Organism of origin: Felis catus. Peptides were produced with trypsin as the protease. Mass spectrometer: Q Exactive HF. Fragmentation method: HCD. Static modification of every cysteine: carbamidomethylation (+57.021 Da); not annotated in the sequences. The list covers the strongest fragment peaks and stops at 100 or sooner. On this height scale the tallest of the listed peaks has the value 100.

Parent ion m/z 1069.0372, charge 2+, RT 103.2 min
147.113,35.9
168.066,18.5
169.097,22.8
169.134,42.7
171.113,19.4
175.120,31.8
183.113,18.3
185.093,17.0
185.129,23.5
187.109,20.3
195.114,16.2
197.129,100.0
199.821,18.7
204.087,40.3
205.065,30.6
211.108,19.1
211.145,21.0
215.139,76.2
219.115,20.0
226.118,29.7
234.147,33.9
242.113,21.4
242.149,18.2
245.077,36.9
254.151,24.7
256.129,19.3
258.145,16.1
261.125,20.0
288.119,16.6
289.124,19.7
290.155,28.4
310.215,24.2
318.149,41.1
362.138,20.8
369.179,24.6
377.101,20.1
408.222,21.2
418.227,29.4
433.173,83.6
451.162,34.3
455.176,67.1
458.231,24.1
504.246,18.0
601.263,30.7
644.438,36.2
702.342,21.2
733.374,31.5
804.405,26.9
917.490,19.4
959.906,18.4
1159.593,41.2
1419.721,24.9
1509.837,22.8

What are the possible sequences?
M[Oxidation]GIDVSVLM[Oxidation]GANIASEVAAEK (almost certain)

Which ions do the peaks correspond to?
[(433.17, "b(4)"), (1159.59, "y(12)"), (318.15, "b(3)"), (147.11, "y(1)"), (733.37, "y(7)"), (601.26, "b(6)-H2O"), (205.07, "b(2)"), (418.23, "y(4)"), (290.16, "a(3)"), (804.41, "y(8)"), (1419.72, "y(14)"), (254.15, "b(3)-CH4SO"), (369.18, "b(4)-CH4SO"), (917.49, "y(9)"), (242.15, "int VAA"), (288.12, "int ASE"), (258.15, "y(2)-H2O")]

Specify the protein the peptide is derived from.
Glycerol-3-phosphate dehydrogenase [NAD(+)] (GPD1L, A0ABI7WYZ4), residues 142 to 162.

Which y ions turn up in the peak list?
y1, y4, y7, y8, y9, y12 and y14.

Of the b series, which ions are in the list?
b2, b3 and b4.

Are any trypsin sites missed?
None were missed.